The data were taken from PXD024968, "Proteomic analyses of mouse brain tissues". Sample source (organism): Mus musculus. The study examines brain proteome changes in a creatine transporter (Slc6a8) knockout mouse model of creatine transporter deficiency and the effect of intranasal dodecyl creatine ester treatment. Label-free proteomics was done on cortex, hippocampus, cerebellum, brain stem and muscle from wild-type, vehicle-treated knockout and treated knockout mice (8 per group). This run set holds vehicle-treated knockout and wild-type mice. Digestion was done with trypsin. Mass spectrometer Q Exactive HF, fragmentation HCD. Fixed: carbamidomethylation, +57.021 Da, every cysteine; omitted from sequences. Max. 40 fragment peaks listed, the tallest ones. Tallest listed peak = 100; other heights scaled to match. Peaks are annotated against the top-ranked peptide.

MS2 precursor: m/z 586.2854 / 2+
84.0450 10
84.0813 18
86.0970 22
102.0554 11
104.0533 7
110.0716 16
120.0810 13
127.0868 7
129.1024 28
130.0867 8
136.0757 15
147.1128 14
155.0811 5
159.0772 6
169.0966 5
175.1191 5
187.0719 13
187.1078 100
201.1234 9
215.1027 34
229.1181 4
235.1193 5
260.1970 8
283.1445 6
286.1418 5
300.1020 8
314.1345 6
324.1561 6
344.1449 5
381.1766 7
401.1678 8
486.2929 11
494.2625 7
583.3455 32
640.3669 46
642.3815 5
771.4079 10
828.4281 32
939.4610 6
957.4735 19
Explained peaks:
  147.1128 y1
  260.1970 y2
  486.2929 y4
  583.3455 y5
  640.3669 y6
  771.4079 y7
  828.4281 y8
  957.4735 y9
  215.1027 b2
  344.1449 b3
  401.1678 b4
  129.1024 y1-18
  130.0867 y1-17
  939.4610 y9-18
  187.1078 a2
  127.0868 internal GP-28
  155.0811 internal GP
  159.0772 internal EG-28
  187.0719 internal EG
  201.1234 internal VE-28
  229.1181 internal VE
  286.1418 internal VEG
  324.1561 internal PPE
  381.1766 internal GPPE
  84.0450 Imm-E-18
  84.0813 Imm-K-17
  86.0970 Imm-L/I
  102.0554 Imm-E
  104.0533 Imm-M
First choice: DVEGMGPPEIK (confidence 0.99)
Elemental formula: C50H82N12O18S; Calculated mass: 1170.5591 Da; Mass error: -2.4 ppm; Bond coverage: 8 of 10; From protein: Ryanodine receptor 1 (Ryr1, E9PZQ0); Location: 331-341; Order not shown by the fragments: D1-V2, P8-E9